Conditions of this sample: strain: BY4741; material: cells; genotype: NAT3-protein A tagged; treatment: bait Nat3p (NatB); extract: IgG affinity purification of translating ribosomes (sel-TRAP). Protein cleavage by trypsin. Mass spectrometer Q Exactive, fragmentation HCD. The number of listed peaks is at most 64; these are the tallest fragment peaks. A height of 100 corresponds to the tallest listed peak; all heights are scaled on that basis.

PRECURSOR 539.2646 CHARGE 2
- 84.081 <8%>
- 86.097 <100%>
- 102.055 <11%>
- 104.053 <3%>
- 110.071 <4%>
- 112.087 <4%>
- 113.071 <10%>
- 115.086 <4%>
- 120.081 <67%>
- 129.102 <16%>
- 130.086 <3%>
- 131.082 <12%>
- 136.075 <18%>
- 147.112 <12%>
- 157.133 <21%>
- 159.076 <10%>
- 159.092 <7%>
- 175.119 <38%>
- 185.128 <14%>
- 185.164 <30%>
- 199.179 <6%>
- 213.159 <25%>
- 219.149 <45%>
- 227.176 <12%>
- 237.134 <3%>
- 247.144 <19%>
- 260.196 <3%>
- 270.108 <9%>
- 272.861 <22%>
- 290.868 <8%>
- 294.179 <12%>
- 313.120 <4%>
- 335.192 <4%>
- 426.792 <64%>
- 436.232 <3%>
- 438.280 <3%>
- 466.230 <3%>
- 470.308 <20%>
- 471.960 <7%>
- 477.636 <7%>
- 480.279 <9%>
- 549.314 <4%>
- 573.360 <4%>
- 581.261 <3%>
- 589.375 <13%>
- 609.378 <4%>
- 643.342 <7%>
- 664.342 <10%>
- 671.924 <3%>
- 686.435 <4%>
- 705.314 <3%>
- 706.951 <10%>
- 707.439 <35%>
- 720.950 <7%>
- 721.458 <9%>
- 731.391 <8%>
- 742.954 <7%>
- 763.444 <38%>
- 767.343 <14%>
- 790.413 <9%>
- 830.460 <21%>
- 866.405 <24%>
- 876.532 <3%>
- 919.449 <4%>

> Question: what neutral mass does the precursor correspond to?
1076.515 Da = 2 × (m/z − 1.00728).

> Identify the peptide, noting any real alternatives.
ASEFYSVFK, 0.99

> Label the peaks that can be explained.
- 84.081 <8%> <immonium K-NH3>
- 86.097 <100%> <unknown>
- 102.055 <11%> <immonium E>
- 104.053 <3%> <unknown>
- 110.071 <4%> <unknown>
- 112.087 <4%> <unknown>
- 113.071 <10%> <unknown>
- 115.086 <4%> <unknown>
- 120.081 <67%> <immonium F>
- 129.102 <16%> <y1-H2O>
- 130.086 <3%> <y1-NH3>
- 131.082 <12%> <a2>
- 136.075 <18%> <immonium Y>
- 147.112 <12%> <y1>
- 157.133 <21%> <unknown>
- 159.076 <10%> <b2>
- 159.092 <7%> <unknown>
- 175.119 <38%> <unknown>
- 185.128 <14%> <unknown>
- 185.164 <30%> <unknown>
- 199.179 <6%> <unknown>
- 213.159 <25%> <unknown>
- 219.149 <45%> <unknown>
- 227.176 <12%> <unknown>
- 237.134 <3%> <unknown>
- 247.144 <19%> <unknown>
- 260.196 <3%> <unknown>
- 270.108 <9%> <b3-H2O>
- 272.861 <22%> <unknown>
- 290.868 <8%> <unknown>
- 294.179 <12%> <y2>
- 313.120 <4%> <unknown>
- 335.192 <4%> <unknown>
- 426.792 <64%> <unknown>
- 436.232 <3%> <unknown>
- 438.280 <3%> <unknown>
- 466.230 <3%> <unknown>
- 470.308 <20%> <unknown>
- 471.960 <7%> <unknown>
- 477.636 <7%> <unknown>
- 480.279 <9%> <y4>
- 549.314 <4%> <unknown>
- 573.360 <4%> <unknown>
- 581.261 <3%> <unknown>
- 589.375 <13%> <unknown>
- 609.378 <4%> <unknown>
- 643.342 <7%> <y5>
- 664.342 <10%> <unknown>
- 671.924 <3%> <unknown>
- 686.435 <4%> <unknown>
- 705.314 <3%> <unknown>
- 706.951 <10%> <unknown>
- 707.439 <35%> <unknown>
- 720.950 <7%> <unknown>
- 721.458 <9%> <unknown>
- 731.391 <8%> <unknown>
- 742.954 <7%> <unknown>
- 763.444 <38%> <unknown>
- 767.343 <14%> <unknown>
- 790.413 <9%> <y6>
- 830.460 <21%> <unknown>
- 866.405 <24%> <unknown>
- 876.532 <3%> <unknown>
- 919.449 <4%> <y7>
Probable co-eluting peptide: IVVWDMSTK (2+), giving b2 213.159, y3 335.192, y4 466.230, y5 581.261, y7 866.405